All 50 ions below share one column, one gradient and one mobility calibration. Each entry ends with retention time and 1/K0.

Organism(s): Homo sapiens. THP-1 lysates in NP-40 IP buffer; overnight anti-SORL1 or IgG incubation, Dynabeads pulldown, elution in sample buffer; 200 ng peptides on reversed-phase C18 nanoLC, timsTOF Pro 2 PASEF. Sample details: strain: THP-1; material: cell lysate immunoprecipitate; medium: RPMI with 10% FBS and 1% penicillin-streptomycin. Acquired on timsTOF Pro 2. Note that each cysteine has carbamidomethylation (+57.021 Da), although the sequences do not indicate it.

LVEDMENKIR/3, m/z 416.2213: 27.7 min, 1/K0 0.750
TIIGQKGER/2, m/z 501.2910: 10.2 min, 1/K0 0.845
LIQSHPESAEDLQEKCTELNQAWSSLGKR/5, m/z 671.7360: 46.8 min, 1/K0 0.930
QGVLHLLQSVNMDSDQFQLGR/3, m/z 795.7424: 60.9 min, 1/K0 0.923
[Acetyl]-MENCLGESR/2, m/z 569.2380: 33.2 min, 1/K0 0.872
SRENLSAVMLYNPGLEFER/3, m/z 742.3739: 56.7 min, 1/K0 0.879
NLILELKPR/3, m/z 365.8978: 38.6 min, 1/K0 0.711
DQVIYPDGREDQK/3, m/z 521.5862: 22.5 min, 1/K0 0.781
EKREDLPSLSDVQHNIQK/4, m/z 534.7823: 34.5 min, 1/K0 0.819
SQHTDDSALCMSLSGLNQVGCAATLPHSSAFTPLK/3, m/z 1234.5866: 60.4 min, 1/K0 1.137
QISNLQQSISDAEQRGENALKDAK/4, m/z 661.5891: 51.1 min, 1/K0 0.882
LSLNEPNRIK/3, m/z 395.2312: 25.0 min, 1/K0 0.697
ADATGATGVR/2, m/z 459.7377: 12.0 min, 1/K0 0.780
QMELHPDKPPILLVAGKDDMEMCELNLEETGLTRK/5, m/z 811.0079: 58.6 min, 1/K0 1.010
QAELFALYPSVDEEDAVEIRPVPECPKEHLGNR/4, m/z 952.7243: 55.8 min, 1/K0 1.013
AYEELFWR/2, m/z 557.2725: 49.8 min, 1/K0 0.856
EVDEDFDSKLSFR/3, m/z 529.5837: 41.9 min, 1/K0 0.800
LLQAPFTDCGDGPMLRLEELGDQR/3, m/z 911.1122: 63.1 min, 1/K0 0.994
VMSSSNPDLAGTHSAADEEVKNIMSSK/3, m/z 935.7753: 42.3 min, 1/K0 1.028
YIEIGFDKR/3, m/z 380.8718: 33.5 min, 1/K0 0.731
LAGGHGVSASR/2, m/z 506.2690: 9.7 min, 1/K0 0.824
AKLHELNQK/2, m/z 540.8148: 2.4 min, 1/K0 0.846
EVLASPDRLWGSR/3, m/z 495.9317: 41.8 min, 1/K0 0.787
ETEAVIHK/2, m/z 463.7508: 10.7 min, 1/K0 0.794
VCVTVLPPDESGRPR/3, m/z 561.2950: 33.1 min, 1/K0 0.845
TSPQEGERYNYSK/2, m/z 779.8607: 15.0 min, 1/K0 1.007
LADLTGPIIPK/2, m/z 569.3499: 46.8 min, 1/K0 0.896
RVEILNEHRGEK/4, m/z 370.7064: 12.1 min, 1/K0 0.701
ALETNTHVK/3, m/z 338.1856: 10.7 min, 1/K0 0.679
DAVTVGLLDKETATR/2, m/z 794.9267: 39.3 min, 1/K0 1.067
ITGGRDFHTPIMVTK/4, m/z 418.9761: 31.5 min, 1/K0 0.783
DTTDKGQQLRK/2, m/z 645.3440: 2.7 min, 1/K0 0.910
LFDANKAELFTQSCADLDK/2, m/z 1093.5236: 48.8 min, 1/K0 1.247
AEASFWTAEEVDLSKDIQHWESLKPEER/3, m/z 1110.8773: 64.5 min, 1/K0 1.140
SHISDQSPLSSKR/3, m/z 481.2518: 14.5 min, 1/K0 0.774
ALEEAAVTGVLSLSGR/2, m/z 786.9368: 56.1 min, 1/K0 1.122
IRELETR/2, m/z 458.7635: 12.6 min, 1/K0 0.807
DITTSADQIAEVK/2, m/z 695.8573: 40.6 min, 1/K0 0.970
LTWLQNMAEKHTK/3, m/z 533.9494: 32.4 min, 1/K0 0.789
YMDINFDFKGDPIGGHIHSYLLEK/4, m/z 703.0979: 58.8 min, 1/K0 0.943
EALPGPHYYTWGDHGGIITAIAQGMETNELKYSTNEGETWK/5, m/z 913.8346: 64.5 min, 1/K0 1.081
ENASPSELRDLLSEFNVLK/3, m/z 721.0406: 66.3 min, 1/K0 0.899
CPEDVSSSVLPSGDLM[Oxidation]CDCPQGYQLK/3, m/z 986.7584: 51.4 min, 1/K0 0.984
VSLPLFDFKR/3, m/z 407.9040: 53.3 min, 1/K0 0.731
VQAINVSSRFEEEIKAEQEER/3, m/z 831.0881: 43.4 min, 1/K0 1.040
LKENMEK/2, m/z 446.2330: 2.6 min, 1/K0 0.781
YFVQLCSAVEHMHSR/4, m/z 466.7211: 40.4 min, 1/K0 0.746
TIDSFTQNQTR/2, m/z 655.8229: 24.3 min, 1/K0 0.905
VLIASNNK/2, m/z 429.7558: 14.9 min, 1/K0 0.769
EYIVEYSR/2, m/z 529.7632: 30.0 min, 1/K0 0.880